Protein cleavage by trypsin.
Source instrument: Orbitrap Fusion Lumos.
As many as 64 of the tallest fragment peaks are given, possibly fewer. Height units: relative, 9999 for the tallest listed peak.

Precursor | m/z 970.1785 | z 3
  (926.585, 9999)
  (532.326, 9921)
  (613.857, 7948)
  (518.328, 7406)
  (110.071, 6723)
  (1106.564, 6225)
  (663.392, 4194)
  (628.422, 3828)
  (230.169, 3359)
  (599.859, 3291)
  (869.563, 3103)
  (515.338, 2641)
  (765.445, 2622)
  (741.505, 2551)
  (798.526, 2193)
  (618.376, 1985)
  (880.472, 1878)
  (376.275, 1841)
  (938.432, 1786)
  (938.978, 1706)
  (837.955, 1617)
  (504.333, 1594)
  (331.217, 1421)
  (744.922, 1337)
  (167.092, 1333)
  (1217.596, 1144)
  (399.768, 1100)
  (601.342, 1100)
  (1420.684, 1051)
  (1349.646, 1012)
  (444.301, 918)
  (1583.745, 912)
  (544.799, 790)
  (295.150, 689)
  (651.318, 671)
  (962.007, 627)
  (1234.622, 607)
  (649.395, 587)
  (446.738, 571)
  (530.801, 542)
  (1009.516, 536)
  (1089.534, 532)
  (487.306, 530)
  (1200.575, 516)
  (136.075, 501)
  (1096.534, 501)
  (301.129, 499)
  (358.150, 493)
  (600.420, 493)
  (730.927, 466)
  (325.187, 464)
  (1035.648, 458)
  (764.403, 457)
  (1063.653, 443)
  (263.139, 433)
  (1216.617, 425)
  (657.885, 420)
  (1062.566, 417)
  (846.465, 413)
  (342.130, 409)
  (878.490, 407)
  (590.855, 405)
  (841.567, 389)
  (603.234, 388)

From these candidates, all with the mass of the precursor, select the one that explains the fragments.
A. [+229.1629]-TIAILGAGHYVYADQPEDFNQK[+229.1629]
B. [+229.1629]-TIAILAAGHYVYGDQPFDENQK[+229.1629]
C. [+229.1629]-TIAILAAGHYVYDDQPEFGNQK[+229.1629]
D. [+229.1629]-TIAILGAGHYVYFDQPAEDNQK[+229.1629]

It's A: [+229.1629]-TIAILGAGHYVYADQPEDFNQK[+229.1629].

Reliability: 99%
Interpreted peaks: {"imm. H": 110.071, "imm. Y": 136.075, "whole tag": 230.169, "int(YV)": 263.139, "int(HY)": 301.129, "b1+": 331.217, "int(PED)": 342.130, "int(GHY)": 358.150, "y1+": 376.275, "b2+": 444.301, "y2-NH3+": 487.306, "y2+": 504.333, "b3+": 515.338, "b9++": 532.326, "b10++": 613.857, "y3+": 618.376, "b4+": 628.422, "b11++": 663.392, "b5+": 741.505, "b12++": 744.922, "y4+": 765.445, "b6+": 798.526, "b14++": 837.955, "a7+": 841.567, "b7+": 869.563, "y5+": 880.472, "b8+": 926.585, "y6+": 1009.516, "a9+": 1035.648, "b9+": 1063.653, "y7-NH3+": 1089.534, "y7+": 1106.564, "y8-H2O+": 1216.617, "y8-NH3+": 1217.596, "y8+": 1234.622, "y9+": 1349.646, "y10+": 1420.684, "y11+": 1583.745}